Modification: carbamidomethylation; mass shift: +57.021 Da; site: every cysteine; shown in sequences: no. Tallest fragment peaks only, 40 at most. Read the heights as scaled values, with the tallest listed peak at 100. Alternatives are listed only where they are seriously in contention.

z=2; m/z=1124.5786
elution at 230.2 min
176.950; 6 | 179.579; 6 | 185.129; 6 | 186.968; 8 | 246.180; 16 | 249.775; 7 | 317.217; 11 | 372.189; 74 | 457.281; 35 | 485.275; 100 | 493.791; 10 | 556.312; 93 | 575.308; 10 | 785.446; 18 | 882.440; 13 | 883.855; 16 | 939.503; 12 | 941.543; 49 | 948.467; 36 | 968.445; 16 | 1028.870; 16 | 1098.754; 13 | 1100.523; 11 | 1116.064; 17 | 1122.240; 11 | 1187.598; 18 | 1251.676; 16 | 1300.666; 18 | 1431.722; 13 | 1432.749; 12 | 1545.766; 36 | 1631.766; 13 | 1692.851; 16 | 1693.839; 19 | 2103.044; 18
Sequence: [-17.0265]-QLFLAFNMLMDRPLEEAVK
Reliability: 0.99
Close rivals: none
Theoretical neutral mass: 2247.1432 Da
Backbone bonds with an ion: 12 of 18
Species: Homo sapiens
Order not fixed by the main ion series: Q1-F3, M10-D11, P13-L14, V18-K19
Fragment ions: LA internal 185.129, y2+ 246.180, y3+ 317.217, b3+ 372.189, a4+ 457.281, b4+ 485.275, b5+ 556.312, y5+ 575.308, y7+ 785.446, y15++ 882.440, y8+ 941.543, b8+ 948.467, precursor-NH3++ 1116.064, y10+ 1187.598, y12+ 1431.722, y13+ 1545.766, y14+ 1692.851

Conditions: Derived from Homo sapiens. The proteins had been digested by trypsin. Peptide fragmentation: HCD.